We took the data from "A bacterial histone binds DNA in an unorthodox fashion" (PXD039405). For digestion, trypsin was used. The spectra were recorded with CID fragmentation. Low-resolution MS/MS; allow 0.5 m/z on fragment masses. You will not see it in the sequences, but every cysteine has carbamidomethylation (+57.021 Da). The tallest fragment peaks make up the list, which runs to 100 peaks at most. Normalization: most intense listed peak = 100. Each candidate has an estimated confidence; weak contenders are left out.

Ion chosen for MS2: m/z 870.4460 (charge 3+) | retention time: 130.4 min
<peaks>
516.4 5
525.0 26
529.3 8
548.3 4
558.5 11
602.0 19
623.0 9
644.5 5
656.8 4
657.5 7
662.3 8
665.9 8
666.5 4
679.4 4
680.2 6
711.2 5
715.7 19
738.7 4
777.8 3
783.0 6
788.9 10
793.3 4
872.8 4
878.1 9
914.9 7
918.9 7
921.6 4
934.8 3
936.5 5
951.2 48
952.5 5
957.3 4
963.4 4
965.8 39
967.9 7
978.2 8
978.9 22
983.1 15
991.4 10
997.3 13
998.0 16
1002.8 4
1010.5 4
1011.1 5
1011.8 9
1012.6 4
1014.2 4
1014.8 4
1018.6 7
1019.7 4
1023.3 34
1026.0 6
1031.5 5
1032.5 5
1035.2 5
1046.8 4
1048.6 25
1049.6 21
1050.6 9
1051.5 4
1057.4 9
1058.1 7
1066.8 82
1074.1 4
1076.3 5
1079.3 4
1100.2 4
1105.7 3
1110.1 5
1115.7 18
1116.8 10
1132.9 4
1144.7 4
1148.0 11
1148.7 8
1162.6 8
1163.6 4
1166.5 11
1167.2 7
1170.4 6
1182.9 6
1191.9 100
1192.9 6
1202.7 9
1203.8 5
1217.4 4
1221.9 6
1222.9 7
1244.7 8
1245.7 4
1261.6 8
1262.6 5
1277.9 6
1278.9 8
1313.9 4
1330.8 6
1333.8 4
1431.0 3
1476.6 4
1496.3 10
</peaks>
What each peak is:
529.3 → y4
644.5 → y5
1018.6 → y8
1115.7 → y9
558.5 → y9++
1202.7 → y10
602.0 → y10++
1330.8 → y11
665.9 → y11++
715.7 → y12++
965.8 → y16++
1023.3 → y17++
1066.8 → y18++
1148.0 → y19++
1191.9 → y20++
680.2 → b6
1019.7 → y8 isotope
1116.8 → y9 isotope
1203.8 → y10 isotope
Likeliest peptide: QVSYSDWNSLVQSPFVQDLIRK
How sure: 0.90
Elemental formula: C118H181N31O36; Explained intensity: 40%; Cleavages seen: 12 of 21; Protein: Long-chain fatty-acid-CoA ligase (Bd3149, Q6MIK6); Organism: Bdellovibrio bacteriovorus; Neutral mass: 2608.316 Da; Order not fixed by the main ion series: Q1-V2, W7-L10, F15-Q17, L19-K22